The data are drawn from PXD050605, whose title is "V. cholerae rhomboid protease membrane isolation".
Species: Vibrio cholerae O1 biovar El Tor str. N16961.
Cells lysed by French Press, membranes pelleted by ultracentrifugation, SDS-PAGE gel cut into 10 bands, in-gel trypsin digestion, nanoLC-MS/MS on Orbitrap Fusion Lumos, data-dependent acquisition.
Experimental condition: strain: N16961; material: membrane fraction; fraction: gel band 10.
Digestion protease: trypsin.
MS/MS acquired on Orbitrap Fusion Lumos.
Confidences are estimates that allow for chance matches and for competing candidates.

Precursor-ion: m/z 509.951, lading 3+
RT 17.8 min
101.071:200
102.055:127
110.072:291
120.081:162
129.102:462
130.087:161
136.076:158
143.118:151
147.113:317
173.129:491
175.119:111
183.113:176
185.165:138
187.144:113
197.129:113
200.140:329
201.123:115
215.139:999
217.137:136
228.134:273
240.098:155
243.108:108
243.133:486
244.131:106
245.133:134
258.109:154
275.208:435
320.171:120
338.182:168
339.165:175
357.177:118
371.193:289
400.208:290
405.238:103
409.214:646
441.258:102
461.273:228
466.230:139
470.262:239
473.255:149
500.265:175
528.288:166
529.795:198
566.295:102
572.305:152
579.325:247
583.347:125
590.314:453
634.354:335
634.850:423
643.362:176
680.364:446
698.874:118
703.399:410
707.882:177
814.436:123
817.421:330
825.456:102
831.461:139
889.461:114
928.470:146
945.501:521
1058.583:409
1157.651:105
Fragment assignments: 147.113: y1 +K, 275.208: y2 +K, 461.273: y4 +AD, 590.314: y5 +E, 703.399: y6 +L, 831.461: y7 +Q, 945.501: y8 +N, 473.255: y8(2+), 1058.583: y9 +I, 529.795: y9(2+), 1157.651: y10 +V, 579.325: y10(2+), 643.362: y11(2+) +Q, 707.882: y12(2+) +E, 243.133: b2 +LE, 371.193: b3 +Q, 470.262: b4 +V, 583.347: b5 +I, 825.456: b7 +NQ, 129.102: y1-18, 130.087: y1-17, 572.305: y5-18, 814.436: y7-17, 928.470: y8-17, 634.354: y11-18(2+), 634.850: y11-17(2+), 698.874: y12-18(2+), 680.364: b6-17, 215.139: a2, 200.140: int QV-28, 228.134: int QV, 240.098: int EQ-18, 243.108: int NQ, 244.131: int DK, 258.109: int EQ, 339.165: int EQV-18, 357.177: int EQV, 101.071: imm. Q, 102.055: imm. E
Plausible peptides:
- LEQVINQLEADKK | 0.99
Modifications: none
Theoretical neutral mass: 1526.8304 Da
Share of listed intensity explained: 69%
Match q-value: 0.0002
Protein: Uncharacterized protein (VC_1492, Q9KRZ1)
Position in protein: 193-205
Precursor neutral mass: 1526.831 Da